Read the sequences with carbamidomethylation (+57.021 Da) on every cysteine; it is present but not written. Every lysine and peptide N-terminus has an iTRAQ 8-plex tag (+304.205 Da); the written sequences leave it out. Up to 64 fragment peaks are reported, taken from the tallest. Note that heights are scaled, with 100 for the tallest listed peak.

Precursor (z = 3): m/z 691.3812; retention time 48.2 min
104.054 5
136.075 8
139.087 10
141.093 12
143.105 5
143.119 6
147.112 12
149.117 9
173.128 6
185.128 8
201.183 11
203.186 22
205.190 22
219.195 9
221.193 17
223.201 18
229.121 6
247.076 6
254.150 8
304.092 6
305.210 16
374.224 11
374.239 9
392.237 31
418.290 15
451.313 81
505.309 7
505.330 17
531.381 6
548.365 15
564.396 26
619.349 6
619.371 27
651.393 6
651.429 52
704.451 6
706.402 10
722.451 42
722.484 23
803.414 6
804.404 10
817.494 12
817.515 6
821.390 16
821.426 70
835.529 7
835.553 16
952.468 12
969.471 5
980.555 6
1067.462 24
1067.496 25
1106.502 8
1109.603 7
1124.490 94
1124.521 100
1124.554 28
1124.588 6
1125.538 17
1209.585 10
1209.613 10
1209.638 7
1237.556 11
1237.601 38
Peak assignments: {"b(8)": 1124.521, "y(1)": 451.313, "b(5)": 821.426, "y(3)": 651.429, "b(9)": 1237.601, "b(1)": 392.237, "b(3)": 619.371, "y(2)": 564.396, "b(7)": 1067.496, "y(4)": 722.484, "b(2)": 505.330, "tag ion": 305.210, "y(5)": 835.553, "b(6)": 952.468, "a(9)": 1209.613, "b(4)": 706.402, "b(5)-NH3": 804.404, "LA internal": 185.128, "b(8)-H2O": 1106.502, "DM internal": 247.076, "b(5)-H2O": 803.414, "y(4)-H2O": 704.451, "imm. M": 104.054}
Candidate: SLNSDMDGILASLK
Estimated probability: 99%
Molecular formula: C75[13C]14H154N22[15N]2O29S; Calculated monoisotopic mass: 2071.1445 Da; Mass error: -10.9 ppm; Share of listed intensity explained: 52%; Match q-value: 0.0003; From protein: enoyl-CoA hydratase (HADHA, A0ABI7XMS2); Protein's organism: Felis catus; Precursor neutral mass: 2071.122 Da; Order taken from the database: none

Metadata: The sample material stems from Felis catus. The sample: time: 7 days post-infection. Peptides were produced with trypsin as the protease. Source instrument: TripleTOF 5600.